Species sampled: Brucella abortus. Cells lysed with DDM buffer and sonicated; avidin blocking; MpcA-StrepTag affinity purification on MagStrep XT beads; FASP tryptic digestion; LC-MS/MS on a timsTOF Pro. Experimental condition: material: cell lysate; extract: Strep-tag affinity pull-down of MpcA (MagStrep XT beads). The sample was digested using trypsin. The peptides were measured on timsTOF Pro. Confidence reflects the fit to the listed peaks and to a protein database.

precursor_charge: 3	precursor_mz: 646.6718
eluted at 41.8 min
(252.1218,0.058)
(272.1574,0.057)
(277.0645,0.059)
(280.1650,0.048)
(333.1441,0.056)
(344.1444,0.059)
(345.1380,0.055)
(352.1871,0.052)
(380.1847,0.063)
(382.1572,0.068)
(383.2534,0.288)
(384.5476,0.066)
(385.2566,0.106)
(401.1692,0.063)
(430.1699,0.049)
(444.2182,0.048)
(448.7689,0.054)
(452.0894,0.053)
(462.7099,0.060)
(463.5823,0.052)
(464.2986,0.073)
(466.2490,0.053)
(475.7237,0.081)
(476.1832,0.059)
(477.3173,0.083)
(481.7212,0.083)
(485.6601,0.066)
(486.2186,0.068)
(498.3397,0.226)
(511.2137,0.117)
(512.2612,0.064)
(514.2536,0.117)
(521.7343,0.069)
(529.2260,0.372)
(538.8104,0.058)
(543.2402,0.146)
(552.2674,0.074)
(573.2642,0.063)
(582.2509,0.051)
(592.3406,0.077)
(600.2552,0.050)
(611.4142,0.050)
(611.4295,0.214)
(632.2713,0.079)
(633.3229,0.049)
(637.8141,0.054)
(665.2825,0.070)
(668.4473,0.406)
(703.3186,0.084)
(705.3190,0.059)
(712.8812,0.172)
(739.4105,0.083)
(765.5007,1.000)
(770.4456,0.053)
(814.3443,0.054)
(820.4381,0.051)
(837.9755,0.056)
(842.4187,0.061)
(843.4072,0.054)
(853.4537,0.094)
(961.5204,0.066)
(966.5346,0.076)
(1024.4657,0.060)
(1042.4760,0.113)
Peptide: AELEAPSGTEGMPGIIIPR (0.90)
Modifications: none
Precursor mass error: +0.4 ppm
Share of listed intensity explained: 49%
Cleavages seen: 8 of 18
What each peak is: 383.2534 is y7^2+, 385.2566 is y3, 448.7689 is y8^2+, 498.3397 is y4, 514.2536 is b5, 529.2260 is int(PSGTEG), 592.3406 is y11^2+, 611.4295 is y5, 668.4473 is y6, 712.8812 is y14^2+, 765.5007 is y7, 1024.4657 is b11-18, 1042.4760 is b11